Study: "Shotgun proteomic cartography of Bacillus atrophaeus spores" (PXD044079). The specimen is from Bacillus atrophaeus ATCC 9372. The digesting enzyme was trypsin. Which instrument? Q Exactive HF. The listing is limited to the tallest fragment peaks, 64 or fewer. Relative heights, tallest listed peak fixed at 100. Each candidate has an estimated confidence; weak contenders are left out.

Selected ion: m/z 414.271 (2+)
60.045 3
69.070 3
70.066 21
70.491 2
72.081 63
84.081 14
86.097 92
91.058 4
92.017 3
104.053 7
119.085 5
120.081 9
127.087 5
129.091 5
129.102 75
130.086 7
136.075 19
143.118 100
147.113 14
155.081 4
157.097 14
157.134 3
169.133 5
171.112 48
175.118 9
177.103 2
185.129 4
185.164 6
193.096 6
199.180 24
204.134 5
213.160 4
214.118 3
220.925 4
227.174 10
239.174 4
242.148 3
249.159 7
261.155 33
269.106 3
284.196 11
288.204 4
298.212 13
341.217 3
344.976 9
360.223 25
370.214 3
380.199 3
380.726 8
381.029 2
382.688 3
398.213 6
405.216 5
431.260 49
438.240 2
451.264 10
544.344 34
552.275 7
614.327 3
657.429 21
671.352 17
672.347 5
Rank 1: AVIIAVGGK
Est. probability: 0.99
PTMs: none | Elemental formula: C38H70N10O10 | Bond coverage: 7 of 8 | Protein match: NAD(FAD) dehydrogenase (BATR1942_12820, A0ABM5M085) | Position in protein: 159-167 | Neutral mass: 826.527 Da | Order not fixed by the main ion series: A1-V2
Explained peaks:
60.045 3 ?
69.070 3 ?
70.066 21 ?
70.491 2 ?
72.081 63 immonium V
84.081 14 immonium K-NH3
86.097 92 immonium L/I
91.058 4 ?
92.017 3 ?
104.053 7 ?
119.085 5 ?
120.081 9 ?
127.087 5 ?
129.091 5 ?
129.102 75 y1-H2O
130.086 7 y1-NH3
136.075 19 ?
143.118 100 a2
147.113 14 y1
155.081 4 ?
157.097 14 int(VG)
157.134 3 int(IA-CO)
169.133 5 ?
171.112 48 b2
175.118 9 ?
177.103 2 ?
185.129 4 int(IA)
185.164 6 int(VI-CO)
193.096 6 ?
199.180 24 int(II-CO)
204.134 5 y2
213.160 4 int(VI)
214.118 3 int(VGG)
220.925 4 ?
227.174 10 int(II)
239.174 4 ?
242.148 3 ?
249.159 7 ?
261.155 33 y3
269.106 3 ?
284.196 11 b3
288.204 4 ?
298.212 13 int(IIA)
341.217 3 int(IAVG)
344.976 9 ?
360.223 25 y4
370.214 3 ?
380.199 3 ?
380.726 8 ?
381.029 2 ?
382.688 3 ?
398.213 6 ?
405.216 5 ?
431.260 49 y5
438.240 2 ?
451.264 10 ?
544.344 34 y6
552.275 7 ?
614.327 3 ?
657.429 21 y7
671.352 17 ?
672.347 5 ?